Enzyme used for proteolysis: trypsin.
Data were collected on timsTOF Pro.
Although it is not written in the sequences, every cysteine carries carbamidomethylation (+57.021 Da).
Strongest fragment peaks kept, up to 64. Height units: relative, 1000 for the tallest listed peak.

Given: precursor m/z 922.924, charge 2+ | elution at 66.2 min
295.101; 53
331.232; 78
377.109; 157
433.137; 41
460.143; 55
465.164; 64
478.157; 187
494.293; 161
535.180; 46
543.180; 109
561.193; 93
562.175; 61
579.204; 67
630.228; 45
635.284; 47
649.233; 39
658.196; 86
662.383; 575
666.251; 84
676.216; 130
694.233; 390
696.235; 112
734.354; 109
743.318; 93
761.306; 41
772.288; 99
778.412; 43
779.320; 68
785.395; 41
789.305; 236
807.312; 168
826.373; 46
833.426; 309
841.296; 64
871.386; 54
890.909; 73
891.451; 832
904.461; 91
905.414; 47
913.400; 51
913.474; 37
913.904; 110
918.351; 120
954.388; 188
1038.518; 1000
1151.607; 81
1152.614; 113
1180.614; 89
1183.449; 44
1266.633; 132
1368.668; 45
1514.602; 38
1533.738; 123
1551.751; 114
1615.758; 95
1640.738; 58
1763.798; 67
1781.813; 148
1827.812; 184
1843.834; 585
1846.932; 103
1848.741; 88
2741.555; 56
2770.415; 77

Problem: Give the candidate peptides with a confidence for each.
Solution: NDM(ox)TTDIFGGDPAYIAK (confident, 99%)

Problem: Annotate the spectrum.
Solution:
y3: 331.232
b3: 377.109
b4-H2O: 460.143
internal DM(ox)TT: 465.164
b4: 478.157
y4: 494.293
b5-H2O: 561.193
b5-NH3: 562.175
b5: 579.204
b6-CH4SO: 630.228
y6: 662.383
b6-H2O: 676.216
b6: 694.233
b7-CH4SO: 743.318
a7: 779.320
b7-H2O: 789.305
b7: 807.312
y9: 891.451
precursor-H2O++: 913.904
b8: 954.388
y10: 1038.518
y11: 1151.607
y11 iso1: 1152.614
b11: 1183.449
y12: 1266.633
b14: 1514.602
y15-CH4SO: 1551.751
y15: 1615.758